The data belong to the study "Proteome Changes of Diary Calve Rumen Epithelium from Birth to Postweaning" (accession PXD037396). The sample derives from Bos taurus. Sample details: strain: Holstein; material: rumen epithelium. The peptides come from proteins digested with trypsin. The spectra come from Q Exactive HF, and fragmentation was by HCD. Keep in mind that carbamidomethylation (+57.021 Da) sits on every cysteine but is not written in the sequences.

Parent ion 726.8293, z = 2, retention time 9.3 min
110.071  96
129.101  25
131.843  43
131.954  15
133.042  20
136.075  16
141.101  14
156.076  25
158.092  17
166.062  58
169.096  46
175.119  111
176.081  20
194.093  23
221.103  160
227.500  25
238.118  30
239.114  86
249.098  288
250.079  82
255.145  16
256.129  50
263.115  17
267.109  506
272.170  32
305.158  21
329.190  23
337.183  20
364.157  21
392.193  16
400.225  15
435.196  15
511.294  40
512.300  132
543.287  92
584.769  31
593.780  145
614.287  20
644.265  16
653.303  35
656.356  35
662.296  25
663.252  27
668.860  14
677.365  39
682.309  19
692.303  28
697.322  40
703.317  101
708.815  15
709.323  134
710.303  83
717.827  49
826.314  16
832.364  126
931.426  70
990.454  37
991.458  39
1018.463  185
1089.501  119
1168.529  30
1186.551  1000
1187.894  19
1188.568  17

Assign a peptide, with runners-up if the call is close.
EHPASVECPSSPR
Confidence: 0.99

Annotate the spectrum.
ion	m/z
y1 +R	175.119
y2 +P	272.170
y5 +PSS	543.287
y6 +C	703.317
y7 +E	832.364
y8 +V	931.426
y9 +S	1018.463
y10 +A	1089.501
y11 +P	1186.551
y11++	593.780
b2 +EH	267.109
b3 +P	364.157
b4 +A	435.196
y1-NH3	158.092
y2-NH3	255.145
y11-H2O	1168.529
y11-H2O++	584.769
y12-H2O++	653.303
b2-H2O	249.098
a2	239.114
parent-H2O++	717.827
int PA-CO	141.101
int PA	169.096
int PAS-H2O	238.118
int PAS	256.129
imm H	110.071
imm C(cam)	133.042